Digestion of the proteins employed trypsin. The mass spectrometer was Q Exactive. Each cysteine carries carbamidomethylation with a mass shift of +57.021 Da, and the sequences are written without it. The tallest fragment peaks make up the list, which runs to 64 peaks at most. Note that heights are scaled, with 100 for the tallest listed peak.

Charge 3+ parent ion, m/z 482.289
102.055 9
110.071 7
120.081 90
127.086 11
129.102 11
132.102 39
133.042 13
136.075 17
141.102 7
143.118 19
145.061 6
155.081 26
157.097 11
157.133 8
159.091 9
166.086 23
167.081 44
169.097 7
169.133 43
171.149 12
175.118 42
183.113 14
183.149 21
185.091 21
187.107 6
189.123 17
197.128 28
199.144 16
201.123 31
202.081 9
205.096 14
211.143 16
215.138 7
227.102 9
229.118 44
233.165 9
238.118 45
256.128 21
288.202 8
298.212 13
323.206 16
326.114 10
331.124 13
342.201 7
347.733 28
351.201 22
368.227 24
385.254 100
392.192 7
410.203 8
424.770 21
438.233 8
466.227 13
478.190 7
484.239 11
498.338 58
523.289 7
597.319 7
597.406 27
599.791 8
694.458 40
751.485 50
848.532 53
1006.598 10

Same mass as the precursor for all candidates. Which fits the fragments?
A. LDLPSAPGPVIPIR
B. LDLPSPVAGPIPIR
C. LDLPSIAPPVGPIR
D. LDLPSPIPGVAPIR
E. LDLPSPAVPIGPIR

Candidate A.

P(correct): 0.99
Peak annotations: y3 385.254, y4 498.338, y8 848.532, y7 751.485, internal PSA-H2O 238.118, b2 229.118, internal PS-H2O 167.081, internal PV-CO 169.133, y1 175.118, y6 694.458, a2 201.123, internal PV 197.128, y6++ 347.733, y5 597.406, internal PG 155.081, y3-NH3 368.227, internal PGPV 351.201, internal LP-CO 183.149, internal PSA 256.128, y8++ 424.770, internal PS 185.091, internal LP 211.143, internal PG-CO 127.086, internal PS-CO 157.097, y10 1006.598, internal PSAPG 410.203, y2 288.202, b3 342.201, b6 597.319, internal AP-CO 141.102, internal AP 169.097